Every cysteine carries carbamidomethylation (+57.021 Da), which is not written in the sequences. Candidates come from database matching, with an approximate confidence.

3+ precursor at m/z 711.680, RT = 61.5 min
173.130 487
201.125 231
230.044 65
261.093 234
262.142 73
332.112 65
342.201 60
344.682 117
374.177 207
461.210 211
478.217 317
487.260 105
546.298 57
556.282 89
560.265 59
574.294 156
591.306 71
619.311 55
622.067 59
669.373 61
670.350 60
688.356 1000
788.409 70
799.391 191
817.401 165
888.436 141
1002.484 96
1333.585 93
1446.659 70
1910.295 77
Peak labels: 262.142 = y2 +DK; 478.217 = y4 +SE; 591.306 = y5 +L; 688.356 = y6 +P; 344.682 = y6^2; 817.401 = y7 +E; 888.436 = y8 +A; 1002.484 = y9 +N; 1333.585 = y12 +DES; 1446.659 = y13 +L; 201.125 = b2 +SI; 461.210 = b4 +ME; 574.294 = b5 +I; 670.350 = y6-H2O; 799.391 = y7-H2O; 556.282 = b5-H2O; 669.373 = b6-H2O; 173.130 = a2; 546.298 = a5; 261.093 = ME internal; 332.112 = DES internal; 374.177 = IME internal; 487.260 = IMEI internal
Potential peptides:
* SIMEIILDESNAEPLSEDK | high
Elemental formula: C90H149N21O36S
Neutral mass: 2132.018 Da
Specificity: one end was not made by the enzyme

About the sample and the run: The peptides result from digestion with trypsin. How were the spectra acquired? On Orbitrap Exploris 480, using HCD.